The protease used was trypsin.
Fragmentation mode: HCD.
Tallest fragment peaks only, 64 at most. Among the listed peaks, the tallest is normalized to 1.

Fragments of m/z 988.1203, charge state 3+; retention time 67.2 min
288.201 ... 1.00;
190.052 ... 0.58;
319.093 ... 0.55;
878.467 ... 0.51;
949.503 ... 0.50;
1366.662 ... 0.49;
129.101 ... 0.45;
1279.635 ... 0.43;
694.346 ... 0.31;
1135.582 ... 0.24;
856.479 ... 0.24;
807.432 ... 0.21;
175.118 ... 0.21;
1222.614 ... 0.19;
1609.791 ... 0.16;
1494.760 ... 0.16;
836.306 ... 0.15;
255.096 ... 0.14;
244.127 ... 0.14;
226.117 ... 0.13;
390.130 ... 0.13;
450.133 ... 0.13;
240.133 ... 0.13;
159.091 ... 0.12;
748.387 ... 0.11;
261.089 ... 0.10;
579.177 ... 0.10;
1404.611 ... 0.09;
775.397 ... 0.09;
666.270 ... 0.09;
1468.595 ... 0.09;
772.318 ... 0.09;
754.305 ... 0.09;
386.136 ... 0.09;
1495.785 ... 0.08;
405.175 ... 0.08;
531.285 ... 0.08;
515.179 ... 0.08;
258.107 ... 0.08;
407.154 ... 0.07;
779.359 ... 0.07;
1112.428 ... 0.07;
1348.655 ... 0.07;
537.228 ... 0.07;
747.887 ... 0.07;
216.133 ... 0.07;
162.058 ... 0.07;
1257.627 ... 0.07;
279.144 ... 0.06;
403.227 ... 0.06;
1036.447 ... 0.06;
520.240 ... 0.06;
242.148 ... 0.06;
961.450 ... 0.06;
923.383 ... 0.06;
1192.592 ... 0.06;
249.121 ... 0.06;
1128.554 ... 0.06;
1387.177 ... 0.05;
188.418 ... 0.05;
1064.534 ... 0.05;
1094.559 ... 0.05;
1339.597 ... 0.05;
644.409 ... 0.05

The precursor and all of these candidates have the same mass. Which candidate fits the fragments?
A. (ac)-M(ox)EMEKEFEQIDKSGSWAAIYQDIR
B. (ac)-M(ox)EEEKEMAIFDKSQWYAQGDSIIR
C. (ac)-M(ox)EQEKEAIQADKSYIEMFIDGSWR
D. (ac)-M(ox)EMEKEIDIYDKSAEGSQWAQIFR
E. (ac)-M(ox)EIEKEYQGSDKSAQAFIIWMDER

A
For the b and y ions, the match counts are 24 for A, 5 for B, 4 for C, 9 for D and 4 for E.

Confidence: very strong, 99%
Assigned peaks: 288.201 [y(2)]; 190.052 [b(1)]; 319.093 [b(2)]; 878.467 [y(7)]; 949.503 [y(8)]; 1366.662 [y(12)]; 1279.635 [y(11)]; 694.346 [y(5)]; 1135.582 [y(9)]; 807.432 [y(6)]; 175.118 [y(1)]; 1222.614 [y(10)]; 1609.791 [y(14)]; 1494.760 [y(13)]; 836.306 [b(6)]; 255.096 [b(2)-CH4SO]; 244.127 [int(DK)]; 390.130 [int(EME)]; 450.133 [b(3)]; 159.091 [imm(W)]; 748.387 [y(13)(2+)+i]; 261.089 [int(EM)]; 579.177 [b(4)]; 1468.595 [b(11)]; 772.318 [b(6)-CH4SO]; 386.136 [b(3)-CH4SO]; 405.175 [int(FEQ)]; 531.285 [y(4)]; 515.179 [b(4)-CH4SO]; 258.107 [int(EQ)]; 407.154 [int(YQD)]; 1112.428 [b(8)]; 1348.655 [y(12)-H2O]; 747.887 [y(13)(2+)]; 216.133 [int(KS)]; 162.058 [a(1)]; 403.227 [y(3)]; 520.240 [int(IYQD)]; 242.148 [int(QI)]; 1192.592 [y(20)(2+)]; 1128.554 [y(19)(2+)]